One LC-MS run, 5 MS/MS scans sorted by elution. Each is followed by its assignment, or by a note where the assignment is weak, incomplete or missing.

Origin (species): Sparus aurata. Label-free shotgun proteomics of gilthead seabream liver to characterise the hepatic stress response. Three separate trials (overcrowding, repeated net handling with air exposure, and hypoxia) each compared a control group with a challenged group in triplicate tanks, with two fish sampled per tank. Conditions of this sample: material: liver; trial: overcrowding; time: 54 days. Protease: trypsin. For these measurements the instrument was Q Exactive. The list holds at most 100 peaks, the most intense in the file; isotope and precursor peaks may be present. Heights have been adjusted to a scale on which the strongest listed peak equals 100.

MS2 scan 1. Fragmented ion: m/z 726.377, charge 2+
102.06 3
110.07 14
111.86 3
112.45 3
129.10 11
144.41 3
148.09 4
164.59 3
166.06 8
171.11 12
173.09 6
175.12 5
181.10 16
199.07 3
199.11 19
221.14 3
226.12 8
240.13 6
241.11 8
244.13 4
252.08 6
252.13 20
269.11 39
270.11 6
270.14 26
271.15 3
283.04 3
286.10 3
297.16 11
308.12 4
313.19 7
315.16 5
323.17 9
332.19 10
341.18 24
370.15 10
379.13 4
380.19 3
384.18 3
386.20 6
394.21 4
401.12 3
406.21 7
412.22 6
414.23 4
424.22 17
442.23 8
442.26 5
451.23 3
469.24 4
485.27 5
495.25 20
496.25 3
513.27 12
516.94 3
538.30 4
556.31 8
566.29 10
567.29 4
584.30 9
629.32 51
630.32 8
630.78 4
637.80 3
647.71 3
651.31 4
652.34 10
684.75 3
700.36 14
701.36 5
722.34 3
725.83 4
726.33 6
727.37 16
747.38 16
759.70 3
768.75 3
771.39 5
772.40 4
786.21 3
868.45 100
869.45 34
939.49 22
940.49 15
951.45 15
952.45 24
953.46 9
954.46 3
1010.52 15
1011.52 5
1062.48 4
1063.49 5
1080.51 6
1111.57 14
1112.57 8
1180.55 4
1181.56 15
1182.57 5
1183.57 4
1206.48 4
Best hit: PTAATAAPAAPAEGGAK 0.90
Intensity explained: 62%
Annotated peaks: 102.06 = E immonium; 129.10 = y1-H2O; 171.11 = a2; 173.09 = internal TA; 181.10 = b2-H2O; 199.11 = b2; 226.12 = internal TAA-H2O; 240.13 = internal AAP; 244.13 = internal TAA; 252.13 = b3-H2O; 270.14 = b3; 271.15 = b3 iso1; 313.19 = a4; 315.16 = y4-NH3; 323.17 = b4-H2O; 332.19 = y4; 341.18 = b4; 386.20 = y9++; 414.23 = a5; 424.22 = b5-H2O; 442.23 = b5; 485.27 = a6; 495.25 = b6-H2O; 496.25 = b6-H2O iso1; 513.27 = b6; 556.31 = a7; 566.29 = b7-H2O; 567.29 = b7-H2O iso1; 584.30 = b7; 629.32 = y7; 630.32 = y7 iso1; 700.36 = y8; 701.36 = y8 iso1; 771.39 = y9; 772.40 = y9 iso1; 868.45 = y10; 869.45 = y10 iso1; 939.49 = y11; 940.49 = y11 iso1; 1010.52 = y12; 1011.52 = y12 iso1; 1111.57 = y13; 1112.57 = y13 iso1

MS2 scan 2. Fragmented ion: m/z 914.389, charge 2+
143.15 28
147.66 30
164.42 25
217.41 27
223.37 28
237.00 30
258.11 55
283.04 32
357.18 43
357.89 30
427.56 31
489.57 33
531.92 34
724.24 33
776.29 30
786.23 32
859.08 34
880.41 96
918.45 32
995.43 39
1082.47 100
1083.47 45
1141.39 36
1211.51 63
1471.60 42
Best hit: QEVEMESN[Deamidated]GLYQEDR 0.90
Intensity explained: 44%
Protein's organism: Sparus aurata
Annotated peaks: 258.11 = b2; 357.18 = b3; 880.41 = y7; 1082.47 = y9; 1083.47 = y9 iso1; 1211.51 = y10; 1471.60 = y12

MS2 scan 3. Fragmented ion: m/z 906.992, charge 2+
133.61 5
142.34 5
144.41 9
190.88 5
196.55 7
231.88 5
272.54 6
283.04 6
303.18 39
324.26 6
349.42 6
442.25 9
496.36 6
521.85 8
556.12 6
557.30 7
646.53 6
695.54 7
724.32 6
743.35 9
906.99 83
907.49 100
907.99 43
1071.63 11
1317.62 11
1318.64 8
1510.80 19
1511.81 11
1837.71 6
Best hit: ILIRPIYSNPPMN[Deamidated]GAR 0.30
Annotated peaks: 303.18 = y3; 496.36 = b4; 743.35 = y7; 906.99 = p++; 907.49 = p++ iso1; 907.99 = p++ iso2; 1317.62 = y12; 1510.80 = b13; 1511.81 = b13 iso1

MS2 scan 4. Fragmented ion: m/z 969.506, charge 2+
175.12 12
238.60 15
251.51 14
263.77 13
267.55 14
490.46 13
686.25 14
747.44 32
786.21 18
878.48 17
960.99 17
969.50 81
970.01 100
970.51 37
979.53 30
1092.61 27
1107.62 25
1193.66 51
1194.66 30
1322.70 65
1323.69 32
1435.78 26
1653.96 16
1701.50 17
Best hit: KGGEMIETLTMGSTTLIR 0.90
Intensity explained: 78%
Protein's organism: Sparus aurata
Peptide ends: one end was not made by the enzyme
Annotated peaks: 175.12 = y1; 747.44 = y7; 878.48 = y8; 960.99 = p-NH3++; 969.50 = p++; 970.01 = p++ iso1; 970.51 = p++ iso2; 979.53 = y9; 1092.61 = y10; 1193.66 = y11; 1194.66 = y11 iso1; 1322.70 = y12; 1323.69 = y12 iso1; 1435.78 = y13

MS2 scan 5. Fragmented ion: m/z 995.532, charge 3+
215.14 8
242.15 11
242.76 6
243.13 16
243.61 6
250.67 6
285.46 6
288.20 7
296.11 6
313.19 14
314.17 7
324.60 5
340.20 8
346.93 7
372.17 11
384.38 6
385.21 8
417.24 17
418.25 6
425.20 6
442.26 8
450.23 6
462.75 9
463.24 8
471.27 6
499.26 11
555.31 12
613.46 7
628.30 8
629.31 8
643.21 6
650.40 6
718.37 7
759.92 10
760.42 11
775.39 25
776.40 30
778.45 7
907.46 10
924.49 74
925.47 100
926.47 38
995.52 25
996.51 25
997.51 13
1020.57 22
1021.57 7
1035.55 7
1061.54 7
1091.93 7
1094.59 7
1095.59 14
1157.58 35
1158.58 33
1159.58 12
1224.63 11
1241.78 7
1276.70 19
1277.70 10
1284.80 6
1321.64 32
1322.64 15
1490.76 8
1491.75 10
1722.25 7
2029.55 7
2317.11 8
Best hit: AAVAWEPNKPLVIEEIEVAPPQAN[Deamidated]ELR 0.85
Intensity explained: 38%
Protein's organism: Sparus aurata
Annotated peaks: 242.15 = b3; 288.20 = y2; 313.19 = b4; 340.20 = internal PNK; 372.17 = internal IEE; 417.24 = y3; 418.25 = y3 iso1; 463.24 = y8++; 471.27 = a5; 499.26 = b5; 628.30 = b6; 759.92 = b14++; 760.42 = b14++ iso1; 907.46 = y8-H2O; 925.47 = y8; 926.47 = y8 iso1; 995.52 = p+++; 1095.59 = y10; 1224.63 = y11; 1276.70 = b12; 1277.70 = b12 iso1